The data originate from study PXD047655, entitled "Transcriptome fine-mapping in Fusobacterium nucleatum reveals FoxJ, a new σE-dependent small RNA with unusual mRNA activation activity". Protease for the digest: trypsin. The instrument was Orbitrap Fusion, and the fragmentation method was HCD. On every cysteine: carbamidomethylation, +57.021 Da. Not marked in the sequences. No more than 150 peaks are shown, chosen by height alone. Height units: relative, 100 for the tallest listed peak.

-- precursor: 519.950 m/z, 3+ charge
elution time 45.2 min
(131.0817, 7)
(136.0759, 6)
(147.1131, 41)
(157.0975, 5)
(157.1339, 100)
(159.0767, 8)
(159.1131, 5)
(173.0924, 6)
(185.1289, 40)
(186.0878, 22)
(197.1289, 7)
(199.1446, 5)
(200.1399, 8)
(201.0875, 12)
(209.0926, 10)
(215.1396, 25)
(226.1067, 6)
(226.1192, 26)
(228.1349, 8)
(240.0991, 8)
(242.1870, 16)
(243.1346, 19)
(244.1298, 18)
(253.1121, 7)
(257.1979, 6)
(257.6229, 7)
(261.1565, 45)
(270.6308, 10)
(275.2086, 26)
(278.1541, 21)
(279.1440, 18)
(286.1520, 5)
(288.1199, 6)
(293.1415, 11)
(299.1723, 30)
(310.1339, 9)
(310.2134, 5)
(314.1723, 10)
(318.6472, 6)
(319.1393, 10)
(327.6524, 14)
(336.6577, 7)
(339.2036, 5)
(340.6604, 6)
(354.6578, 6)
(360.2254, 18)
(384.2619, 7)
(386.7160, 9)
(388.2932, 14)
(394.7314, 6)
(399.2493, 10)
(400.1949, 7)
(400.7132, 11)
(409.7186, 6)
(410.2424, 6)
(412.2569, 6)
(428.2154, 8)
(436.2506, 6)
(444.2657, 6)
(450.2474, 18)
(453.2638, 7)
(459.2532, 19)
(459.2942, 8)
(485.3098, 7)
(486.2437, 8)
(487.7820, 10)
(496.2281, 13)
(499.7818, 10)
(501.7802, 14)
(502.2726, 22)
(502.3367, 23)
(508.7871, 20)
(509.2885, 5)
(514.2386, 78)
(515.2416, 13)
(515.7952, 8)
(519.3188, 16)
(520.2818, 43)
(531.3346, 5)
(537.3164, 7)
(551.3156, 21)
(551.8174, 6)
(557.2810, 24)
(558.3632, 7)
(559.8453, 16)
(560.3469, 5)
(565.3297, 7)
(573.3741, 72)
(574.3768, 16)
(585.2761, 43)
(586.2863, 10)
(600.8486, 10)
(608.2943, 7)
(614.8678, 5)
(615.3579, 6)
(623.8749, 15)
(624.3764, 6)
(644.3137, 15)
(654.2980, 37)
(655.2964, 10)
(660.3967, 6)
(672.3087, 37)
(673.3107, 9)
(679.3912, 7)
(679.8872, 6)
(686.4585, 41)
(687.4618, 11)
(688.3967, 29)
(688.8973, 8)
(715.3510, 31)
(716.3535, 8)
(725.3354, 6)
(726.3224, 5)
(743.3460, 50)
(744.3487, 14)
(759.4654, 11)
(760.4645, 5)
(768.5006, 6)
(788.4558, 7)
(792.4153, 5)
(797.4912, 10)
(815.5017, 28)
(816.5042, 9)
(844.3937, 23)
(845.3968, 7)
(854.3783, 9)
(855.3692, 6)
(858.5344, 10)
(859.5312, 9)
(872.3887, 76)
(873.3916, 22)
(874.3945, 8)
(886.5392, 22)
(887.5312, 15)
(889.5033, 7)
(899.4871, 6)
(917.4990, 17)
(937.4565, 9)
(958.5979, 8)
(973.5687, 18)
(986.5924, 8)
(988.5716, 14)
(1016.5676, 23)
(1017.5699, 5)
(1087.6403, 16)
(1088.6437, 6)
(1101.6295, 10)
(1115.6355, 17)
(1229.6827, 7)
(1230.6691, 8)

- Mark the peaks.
  y1 +K at 147.1131, y2 +K at 275.2086, y3 +L at 388.2932, y4 +N at 502.3367, y5 +A at 573.3741, y6 +I at 686.4585, y7 +E at 815.5017, y8 +A at 886.5392, y9 +S at 973.5687, b2 +ER at 286.1520, b3 +N at 400.1949, b4 +N at 514.2386, b4++ at 257.6229, b5 +A at 585.2761, b5++ at 293.1415, b6 +S at 672.3087, b6++ at 336.6577, b7 +A at 743.3460, b8 +E at 872.3887, y2-H2O at 257.1979, y4-NH3 at 485.3098, y7-H2O at 797.4912, y7-H2O++ at 399.2493, b4-H2O at 496.2281, b6-H2O at 654.2980, b6-H2O++ at 327.6524, b7-H2O at 725.3354, b7-NH3 at 726.3224, b8-H2O at 854.3783, b8-NH3 at 855.3692, a4 at 486.2437, a5 at 557.2810, a6 at 644.3137, a7 at 715.3510, a8 at 844.3937, SAE internal at 288.1199, IAN internal at 299.1723, IANL internal at 412.2569, EIAN internal at 428.2154, b4 isotope at 515.2416, y5 isotope at 574.3768, b6-H2O isotope at 655.2964, b6 isotope at 673.3107, y6 isotope at 687.4618, a7 isotope at 716.3535, b7 isotope at 744.3487, y7 isotope at 816.5042, a8 isotope at 845.3968, b8 isotope at 873.3916, b8 2nd isotope at 874.3945

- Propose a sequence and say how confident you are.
  ERNNASAEIANLKK (almost certain)
Likely interfering peptide: ALEQGHRPIVVVNK (3+), giving b2 at 185.1289, y2 at 261.1565, b3 at 314.1723, y3 at 360.2254, y4 at 459.2942, y5 at 558.3632, y7 at 768.5006, b7 at 792.4153